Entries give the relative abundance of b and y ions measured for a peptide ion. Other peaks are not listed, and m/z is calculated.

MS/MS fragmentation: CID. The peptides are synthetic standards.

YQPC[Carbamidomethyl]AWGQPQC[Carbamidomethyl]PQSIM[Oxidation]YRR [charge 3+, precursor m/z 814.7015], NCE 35
292.129 = 7 = b2
321.163 = 1 = y4^2
331.220 = 1 = y2
377.705 = 1 = y5^2
389.182 = 1 = b3
421.221 = 1 = y6^2
485.250 = 1 = y7^2
494.283 = 1 = y3
533.777 = 1 = y8^2
549.213 = 1 = b4
613.792 = 1 = y9^2
620.250 = 1 = b5
641.319 = 1 = y4
677.821 = 1 = y10^2
726.348 = 7 = y11^2
754.403 = 1 = y5
790.377 = 1 = y12^2
806.329 = 5 = b6
818.888 = 1 = y13^2
841.435 = 1 = y6
863.350 = 1 = b7
911.927 = 5 = y14^2
947.446 = 3 = y15^2
969.493 = 1 = y7
991.409 = 1 = b8
1027.461 = 1 = y16^2
1066.546 = 1 = y8
1075.988 = 100 = y17^2
1088.462 = 1 = b9
1134.493 = 1 = b18^2
1140.017 = 1 = y18^2
1216.520 = 1 = b10
1226.577 = 1 = y9
1354.635 = 1 = y10
1451.688 = 1 = y11
1601.662 = 1 = b13

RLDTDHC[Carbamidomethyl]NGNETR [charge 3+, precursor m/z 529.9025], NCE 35
175.119 = 4 = y1
243.637 = 1 = b4^2
270.192 = 2 = b2
276.167 = 75 = y2
288.640 = 1 = y5^2
301.151 = 2 = b5^2
369.680 = 24 = b6^2
385.219 = 33 = b3
405.209 = 6 = y3
425.677 = 19 = y7^2
449.695 = 20 = b7^2
486.267 = 11 = b4
494.207 = 31 = y8^2
506.717 = 14 = b8^2
519.252 = 11 = y4
576.274 = 30 = y5
592.249 = 11 = b10^2
601.294 = 62 = b5
602.244 = 42 = y10^2
656.770 = 100 = b11^2
659.757 = 3 = y11^2
690.317 = 47 = y6
738.353 = 25 = b6
850.347 = 35 = y7
898.384 = 1 = b7
987.406 = 3 = y8

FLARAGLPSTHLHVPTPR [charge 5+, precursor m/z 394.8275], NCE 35
175.119 = 5 = y1
187.113 = 2 = y3^2
235.640 = 84 = y4^2
244.653 = 4 = b4^2
261.160 = 26 = b2
272.172 = 23 = y2
273.833 = 1 = y7^3
280.171 = 3 = b5^2
285.174 = 11 = y5^2
319.519 = 6 = y8^3
332.197 = 3 = b3
353.202 = 4 = y9^3
365.224 = 9 = b7^2
373.219 = 18 = y3
382.212 = 3 = y10^3
384.549 = 9 = b11^3
410.245 = 5 = y7^2
413.750 = 1 = b8^2
414.563 = 57 = y11^3
422.244 = 2 = b12^3
452.258 = 56 = y12^3
467.930 = 99 = b13^3
470.272 = 100 = y4
471.265 = 30 = y13^3
478.775 = 16 = y8^2
488.298 = 5 = b4
494.944 = 4 = y14^3
500.953 = 38 = b14^3
507.790 = 5 = b10^2
529.299 = 8 = y9^2
533.304 = 3 = b15^3
559.335 = 2 = b5
569.341 = 2 = y5
570.657 = 2 = y16^3
572.815 = 13 = y10^2
576.320 = 3 = b11^2
599.337 = 1 = b17^3
608.352 = 1 = y17^3
616.357 = 4 = b6
621.341 = 29 = y11^2
632.862 = 9 = b12^2
677.883 = 6 = y12^2
701.391 = 46 = b13^2
706.394 = 1 = y13^2
706.399 = 1 = y6
729.441 = 10 = b7
819.484 = 1 = y7
826.493 = 1 = b8
849.976 = 1 = b16^2
855.482 = 1 = y16^2
898.502 = 1 = b17^2
1014.573 = 1 = b10

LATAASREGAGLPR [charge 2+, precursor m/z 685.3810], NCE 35
272.172 = 27 = y2
286.176 = 6 = b3
350.193 = 1 = y7^2
357.213 = 4 = b4
385.256 = 6 = y3
428.243 = 9 = y8^2
428.250 = 9 = b5
429.227 = 2 = b9^2
442.277 = 19 = y4
471.759 = 7 = y9^2
493.257 = 2 = b11^2
507.278 = 9 = y10^2
513.314 = 11 = y5
515.282 = 2 = b6
542.797 = 12 = y11^2
570.336 = 86 = y6
593.320 = 17 = y12^2
598.325 = 3 = b13^2
628.839 = 14 = y13^2
671.383 = 19 = b7
699.378 = 45 = y7
800.426 = 42 = b8
855.480 = 3 = y8
857.448 = 6 = b9
928.485 = 10 = b10
942.512 = 4 = y9
985.506 = 25 = b11
1013.549 = 3 = y10
1084.586 = 1 = y11
1098.590 = 100 = b12
1185.633 = 1 = y12
1195.643 = 20 = b13
1256.671 = 1 = y13

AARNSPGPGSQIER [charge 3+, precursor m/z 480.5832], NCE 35
143.081 = 1 = b2
150.095 = 1 = b3^2
175.119 = 3 = y1
207.116 = 1 = b4^2
209.126 = 1 = y3^2
250.632 = 1 = b5^2
273.156 = 1 = y4^2
299.159 = 7 = b6^2
299.183 = 7 = b3
304.162 = 7 = y2
316.672 = 2 = y5^2
327.670 = 13 = b7^2
376.196 = 11 = b8^2
393.709 = 100 = y7^2
404.707 = 11 = b9^2
413.226 = 2 = b4
417.246 = 16 = y3
422.220 = 2 = y8^2
448.223 = 8 = b10^2
470.746 = 20 = y9^2
500.258 = 15 = b5
512.252 = 12 = b11^2
514.262 = 2 = y10^2
545.304 = 11 = y4
568.794 = 7 = b12^2
571.283 = 1 = y11^2
597.310 = 1 = b6
632.336 = 14 = y5
633.315 = 11 = b13^2
649.334 = 5 = y12^2
654.332 = 57 = b7
684.853 = 1 = y13^2
689.358 = 15 = y6
751.385 = 1 = b8
786.410 = 10 = y7
808.406 = 2 = b9
843.432 = 6 = y8
895.438 = 1 = b10
940.485 = 1 = y9
1023.497 = 1 = b11

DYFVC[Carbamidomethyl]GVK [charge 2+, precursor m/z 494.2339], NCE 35
147.113 = 4 = y1
232.120 = 1 = y4^2
246.181 = 2 = y2
279.098 = 34 = b2
303.203 = 6 = y3
355.189 = 11 = y6^2
426.166 = 18 = b3
436.720 = 4 = y7^2
463.233 = 16 = y4
525.234 = 6 = b4
562.302 = 30 = y5
685.265 = 4 = b5
709.370 = 100 = y6
742.286 = 4 = b6
841.355 = 21 = b7
872.433 = 1 = y7

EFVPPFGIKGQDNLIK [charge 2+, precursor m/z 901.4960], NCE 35
260.197 = 1 = y2
277.118 = 1 = b2
373.281 = 1 = y3
376.187 = 1 = b3
458.267 = 1 = y8^2
473.239 = 1 = b4
487.324 = 5 = y4
508.284 = 1 = b9^2
514.809 = 1 = y9^2
543.319 = 1 = y10^2
570.292 = 1 = b5
602.351 = 2 = y5
616.854 = 2 = y11^2
658.338 = 1 = b12^2
665.380 = 3 = y12^2
713.906 = 100 = y13^2
715.359 = 3 = b13^2
717.361 = 2 = b6
730.409 = 1 = y6
763.440 = 7 = y14^2
771.901 = 5 = b14^2
774.382 = 1 = b7
787.431 = 5 = y7
828.443 = 4 = b15^2
887.466 = 4 = b8
915.526 = 4 = y8
1015.561 = 1 = b9
1028.610 = 2 = y9
1072.583 = 1 = b10
1085.631 = 5 = y10
1200.641 = 1 = b11
1232.700 = 2 = y11
1315.668 = 5 = b12
1329.753 = 5 = y12
1426.805 = 12 = y13
1429.711 = 1 = b13
1525.874 = 1 = y14
1542.795 = 2 = b14
1655.879 = 2 = b15
1672.942 = 1 = y15

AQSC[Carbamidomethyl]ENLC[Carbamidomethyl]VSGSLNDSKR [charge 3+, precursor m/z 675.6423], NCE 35
200.103 = 12 = b2
253.140 = 2 = y4^2
287.135 = 5 = b3
303.214 = 1 = y2
310.162 = 1 = y5^2
366.704 = 1 = y6^2
390.246 = 4 = y3
410.220 = 1 = y7^2
438.730 = 4 = y8^2
447.166 = 2 = b4
482.246 = 6 = y9^2
505.273 = 3 = y4
576.208 = 4 = b5
611.796 = 21 = y11^2
619.316 = 6 = y5
668.338 = 7 = y12^2
690.251 = 1 = b6
725.359 = 20 = y13^2
732.400 = 1 = y6
803.335 = 2 = b7
819.432 = 2 = y7
869.896 = 100 = y15^2
876.453 = 3 = y8
925.904 = 1 = b17^2
963.366 = 5 = b8
963.485 = 5 = y9
1062.434 = 2 = b9
1062.554 = 2 = y10
1149.466 = 1 = b10
1206.488 = 1 = b11
1222.584 = 1 = y11
1293.520 = 1 = b12
1635.674 = 1 = b15

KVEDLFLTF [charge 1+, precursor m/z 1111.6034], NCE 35
357.213 = 3 = b3
380.218 = 1 = y3
472.240 = 10 = b4
527.286 = 2 = y4
585.324 = 11 = b5
640.370 = 3 = y5
732.393 = 28 = b6
755.397 = 1 = y6
845.477 = 80 = b7
884.440 = 3 = y7
946.524 = 100 = b8
983.508 = 1 = y8

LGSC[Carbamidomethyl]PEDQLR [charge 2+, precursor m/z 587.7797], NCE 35
171.113 = 1 = b2
175.119 = 1 = y1
258.145 = 2 = b3
288.203 = 3 = y2
379.196 = 4 = y6^2
416.262 = 8 = y3
418.175 = 11 = b4
459.211 = 22 = y7^2
502.727 = 10 = y8^2
515.228 = 1 = b5
531.238 = 12 = y9^2
531.289 = 12 = y4
644.271 = 2 = b6
660.331 = 3 = y5
757.384 = 100 = y6
759.298 = 7 = b7
887.356 = 1 = b8
917.415 = 6 = y7
1000.440 = 2 = b9
1004.447 = 3 = y8
1061.468 = 4 = y9

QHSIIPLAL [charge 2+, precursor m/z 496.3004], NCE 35
203.139 = 7 = y2
266.125 = 1 = b2
290.166 = 1 = b5^2
316.223 = 1 = y3
338.692 = 1 = b6^2
353.157 = 1 = b3
395.235 = 5 = b7^2
413.276 = 47 = y4
430.753 = 100 = b8^2
432.271 = 1 = y8^2
466.241 = 2 = b4
526.360 = 1 = y5
579.325 = 42 = b5
639.444 = 1 = y6
676.378 = 1 = b6
726.476 = 1 = y7
789.462 = 14 = b7
860.499 = 9 = b8
863.535 = 1 = y8

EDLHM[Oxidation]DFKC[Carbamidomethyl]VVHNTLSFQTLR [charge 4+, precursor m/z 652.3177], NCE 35
195.129 = 1 = y3^2
245.077 = 1 = b2
248.114 = 1 = b4^2
259.158 = 1 = y4^2
288.203 = 2 = y2
321.631 = 1 = b5^2
332.692 = 3 = y5^2
358.161 = 2 = b3
376.208 = 3 = y6^2
379.145 = 1 = b6^2
389.251 = 10 = y3
398.164 = 1 = b9^3
406.219 = 3 = y10^3
431.186 = 2 = b10^3
432.751 = 1 = y7^2
439.242 = 1 = y11^3
464.209 = 4 = b11^3
472.265 = 3 = y12^3
483.274 = 3 = y8^2
495.220 = 3 = b4
509.895 = 2 = b12^3
517.309 = 15 = y4
525.608 = 4 = y13^3
540.296 = 5 = y9^2
547.910 = 6 = b13^3
568.307 = 6 = y14^3
596.742 = 4 = b9^2
608.825 = 11 = y10^2
617.330 = 100 = y15^3
619.287 = 12 = b15^3
642.255 = 14 = b5
646.276 = 6 = b10^2
658.359 = 3 = y11^2
664.378 = 17 = y5
697.320 = 2 = b17^3
704.684 = 12 = y17^3
707.894 = 6 = y12^2
740.007 = 16 = b18^3
750.370 = 16 = y18^3
751.410 = 51 = y6
757.282 = 26 = b6
764.340 = 7 = b12^2
773.689 = 7 = b19^3
787.909 = 13 = y13^2
788.065 = 13 = y19^3
811.384 = 3 = b20^3
821.361 = 4 = b13^2
864.494 = 28 = y7
904.351 = 4 = b7
925.491 = 1 = y15^2
965.541 = 6 = y8
971.943 = 3 = b16^2
1032.446 = 2 = b8
1045.477 = 8 = b17^2
1056.522 = 1 = y17^2
1079.584 = 3 = y9
1109.506 = 1 = b18^2
1160.030 = 1 = b19^2
1216.572 = 1 = b20^2
1216.643 = 1 = y10
1239.107 = 1 = y20^2
1315.712 = 1 = y11
1390.613 = 1 = b11

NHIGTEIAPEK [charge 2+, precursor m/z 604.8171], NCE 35
252.109 = 45 = b2
262.135 = 1 = b5^2
276.155 = 1 = y2
279.168 = 1 = y5^2
365.193 = 41 = b3
373.208 = 32 = y3
383.198 = 1 = b7^2
394.213 = 1 = y7^2
422.215 = 4 = b4
444.245 = 13 = y4
467.243 = 1 = b9^2
479.266 = 1 = y9^2
523.262 = 3 = b5
531.764 = 1 = b10^2
547.796 = 23 = y10^2
557.329 = 11 = y5
652.305 = 5 = b6
686.372 = 4 = y6
765.389 = 10 = b7
787.420 = 8 = y7
836.426 = 32 = b8
844.441 = 100 = y8
933.479 = 1 = b9
957.525 = 79 = y9
1062.521 = 5 = b10
1094.584 = 1 = y10